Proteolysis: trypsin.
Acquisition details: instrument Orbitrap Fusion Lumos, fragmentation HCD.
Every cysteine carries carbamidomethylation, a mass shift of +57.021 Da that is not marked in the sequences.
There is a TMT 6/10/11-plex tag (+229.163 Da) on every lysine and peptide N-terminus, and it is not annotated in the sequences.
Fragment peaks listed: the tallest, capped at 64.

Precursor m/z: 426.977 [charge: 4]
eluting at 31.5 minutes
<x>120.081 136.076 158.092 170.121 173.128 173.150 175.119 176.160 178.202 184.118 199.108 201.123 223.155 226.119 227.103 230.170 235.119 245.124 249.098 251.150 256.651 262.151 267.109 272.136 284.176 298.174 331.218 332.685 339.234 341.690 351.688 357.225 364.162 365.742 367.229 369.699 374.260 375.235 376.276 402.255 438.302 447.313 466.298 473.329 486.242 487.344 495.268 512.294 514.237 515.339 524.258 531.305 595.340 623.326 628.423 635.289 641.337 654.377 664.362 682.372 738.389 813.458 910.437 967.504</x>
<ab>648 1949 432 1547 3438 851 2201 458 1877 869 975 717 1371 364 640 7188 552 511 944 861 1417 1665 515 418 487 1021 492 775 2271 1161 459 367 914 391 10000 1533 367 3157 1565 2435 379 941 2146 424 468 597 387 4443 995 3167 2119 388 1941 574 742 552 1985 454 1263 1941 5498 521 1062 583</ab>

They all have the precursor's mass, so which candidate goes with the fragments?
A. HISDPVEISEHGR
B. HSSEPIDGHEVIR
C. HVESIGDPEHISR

C, that is, HVESIGDPEHISR. Ion matches (b and y): 6 for A, 3 for B and 17 for C.

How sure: 99%
Peak assignments: 367.229 b1+; 230.170 intact tag; 738.389 y6+; 512.294 y4+; 173.128 int. SI-CO; 375.235 y3+; 339.234 a1+; 175.119 y1+; 466.298 b2+; 641.337 y5+; 595.340 b3+; 682.372 b4+; 262.151 y2+; 369.699 y6++; 256.651 y4++; 223.155 int. HI-CO; 664.362 b4-H2O+; 341.690 b4++; 910.437 y8+; 298.174 b3++; 199.108 int. PE-CO; 249.098 int. EH-H2O; 364.162 int. PEH; 184.118 b1++; 251.150 int. HI; 332.685 b4-H2O++; 201.123 int. SI; 227.103 int. PE; 967.504 b7+; 623.326 y5-H2O+; 267.109 int. EH; 245.124 y2-NH3+; 654.377 a4+; 158.092 y1-NH3+; 495.268 y4-NH3+; 438.302 a2+; 357.225 y3-H2O+